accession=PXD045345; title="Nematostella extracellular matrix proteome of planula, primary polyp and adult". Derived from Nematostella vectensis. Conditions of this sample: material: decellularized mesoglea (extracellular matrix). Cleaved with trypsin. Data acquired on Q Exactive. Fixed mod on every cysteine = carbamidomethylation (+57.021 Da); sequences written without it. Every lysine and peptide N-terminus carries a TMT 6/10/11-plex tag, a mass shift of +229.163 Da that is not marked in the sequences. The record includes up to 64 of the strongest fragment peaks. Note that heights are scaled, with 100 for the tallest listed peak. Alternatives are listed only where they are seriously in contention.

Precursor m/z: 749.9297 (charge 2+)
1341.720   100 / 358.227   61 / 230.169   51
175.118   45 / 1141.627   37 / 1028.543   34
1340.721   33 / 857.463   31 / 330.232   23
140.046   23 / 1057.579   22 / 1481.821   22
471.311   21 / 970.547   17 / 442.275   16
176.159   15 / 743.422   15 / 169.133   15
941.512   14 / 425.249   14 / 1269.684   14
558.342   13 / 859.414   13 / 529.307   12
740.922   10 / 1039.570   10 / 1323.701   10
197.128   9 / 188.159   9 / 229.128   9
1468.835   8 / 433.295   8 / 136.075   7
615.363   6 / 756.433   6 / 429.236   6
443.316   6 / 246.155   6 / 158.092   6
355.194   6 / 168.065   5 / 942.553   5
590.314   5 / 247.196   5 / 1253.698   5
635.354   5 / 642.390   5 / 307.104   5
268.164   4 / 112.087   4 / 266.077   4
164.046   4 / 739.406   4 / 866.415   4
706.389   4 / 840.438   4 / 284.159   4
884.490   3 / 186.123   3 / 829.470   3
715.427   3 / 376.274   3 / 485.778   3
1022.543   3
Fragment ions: 175.12 y1 +R | 246.16 y2 +A | 442.28 y4 +PV | 529.31 y5 +S | 642.39 y6 +I | 756.43 y7 +N | 884.49 y8 +Q | 941.51 y9 +G | 1028.54 y10 +S | 1141.63 y11 +L | 358.23 b1 +Q | 471.31 b2 +L | 558.34 b3 +S | 615.36 b4 +G | 743.42 b5 +Q | 857.46 b6 +N | 970.55 b7 +I | 1057.58 b8 +S | 1253.70 b10 +PV | 158.09 y1-NH3 | 229.13 y2-NH3 | 425.25 y4-NH3 | 739.41 y7-NH3 | 840.44 b6-NH3 | 1039.57 b8-H2O | 330.23 a1 | 443.32 a2 | 715.43 a5 | 829.47 a6 | 942.55 a7 | 740.92 parent-H2O^2 | 169.13 internal-PV-CO | 197.13 internal-PV | 268.16 internal-PVA | 284.16 internal-SPV | 355.19 internal-SPVA | 112.09 imm(R-NH3) | 230.17 intact tag
Rank 1: QLSGQNISPVAR
Estimated confidence: confident, 99%
Chemical formula: C61[13C]4H112N19[15N]O20; Theoretical neutral mass: 1497.8466 Da; Mass error: -1.2 ppm; Matched intensity: 64%; Backbone bonds with an ion: 10 of 11; Protein: C2 domain-containing protein (NEMVEDRAFT_v1g50268, A7SHC0); Protein positions: 28-39; Species: Nematostella vectensis; Order not fixed by the main ion series: P9-V10